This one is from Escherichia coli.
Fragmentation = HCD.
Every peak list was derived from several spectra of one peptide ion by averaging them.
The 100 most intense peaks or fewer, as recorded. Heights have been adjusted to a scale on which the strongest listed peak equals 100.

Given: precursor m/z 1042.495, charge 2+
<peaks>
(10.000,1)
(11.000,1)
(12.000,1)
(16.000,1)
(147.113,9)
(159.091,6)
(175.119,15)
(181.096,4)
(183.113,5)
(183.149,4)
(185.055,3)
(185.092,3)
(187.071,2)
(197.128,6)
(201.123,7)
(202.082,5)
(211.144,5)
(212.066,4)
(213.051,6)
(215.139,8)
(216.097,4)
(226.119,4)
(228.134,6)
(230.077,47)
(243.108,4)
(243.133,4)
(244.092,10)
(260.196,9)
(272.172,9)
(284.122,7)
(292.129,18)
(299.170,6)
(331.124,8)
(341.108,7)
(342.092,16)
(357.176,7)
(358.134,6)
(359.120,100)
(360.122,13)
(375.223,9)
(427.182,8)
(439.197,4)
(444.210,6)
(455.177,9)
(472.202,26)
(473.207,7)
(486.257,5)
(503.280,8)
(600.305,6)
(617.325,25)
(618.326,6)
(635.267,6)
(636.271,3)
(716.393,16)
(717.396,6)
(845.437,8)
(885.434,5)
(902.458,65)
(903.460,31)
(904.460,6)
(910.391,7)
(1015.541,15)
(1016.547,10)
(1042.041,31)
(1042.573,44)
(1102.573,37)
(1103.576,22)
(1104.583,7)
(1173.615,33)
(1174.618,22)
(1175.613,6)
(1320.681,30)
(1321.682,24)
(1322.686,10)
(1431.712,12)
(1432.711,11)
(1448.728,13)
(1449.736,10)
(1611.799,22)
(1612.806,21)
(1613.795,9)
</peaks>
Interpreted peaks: 147.11 [y1]; 260.20 [y2]; 375.22 [y3]; 503.28 [y4]; 617.33 [y5]; 716.39 [y6]; 845.44 [y7]; 902.46 [y8]; 1015.54 [y9]; 1102.57 [y10]; 1173.62 [y11]; 1320.68 [y12]; 230.08 [b2]; 359.12 [b3]; 472.20 [b4]; 635.27 [b5]; 486.26 [y4-NH3]; 885.43 [y8-NH3]; 1431.71 [y13-H2O]; 212.07 [b2-H2O]; 213.05 [b2-NH3]; 341.11 [b3-H2O]; 342.09 [b3-NH3]; 455.18 [b4-NH3]; 202.08 [a2]; 331.12 [a3]; 444.21 [a4]; 183.11 [internal SI-H2O]; 187.07 [internal GE]; 201.12 [internal SI]; 215.14 [internal EI-CO]; 216.10 [internal NE-CO]; 243.11 [internal NQ]; 243.13 [internal EI]; 244.09 [internal NE]; 357.18 [internal NEI]; 358.13 [internal NQD]; 360.12 [b3 isotope]; 473.21 [b4 isotope]; 618.33 [y5 isotope]; 636.27 [b5 isotope]; 717.40 [y6 isotope]; 903.46 [y8 isotope]; 904.46 [y8 2nd isotope]; 1016.55 [y9 isotope]; 1103.58 [y10 isotope]; 1104.58 [y10 2nd isotope]; 1174.62 [y11 isotope]; 1175.61 [y11 2nd isotope]; 1321.68 [y12 isotope]; 1322.69 [y12 2nd isotope]; 1432.71 [y13-H2O isotope]
Suggested sequence: DNEIYQ[Deamidated]FASIGEVNQDLK
Match confidence: 99%
Mods: deamidation on Q6
Elemental formula: C91H138N22O34
Monoisotopic mass: 2082.9746 Da
Explained intensity: 74%
Cleavages seen: 16 of 17
Protein: Acyl-[acyl-carrier-protein]--UDP-N-acetylglucosamine O-acyltransferase (lpxA, P0A722)
Location: 59-76
Protein's organism: Escherichia coli
Residues the ladder does not order: D1-N2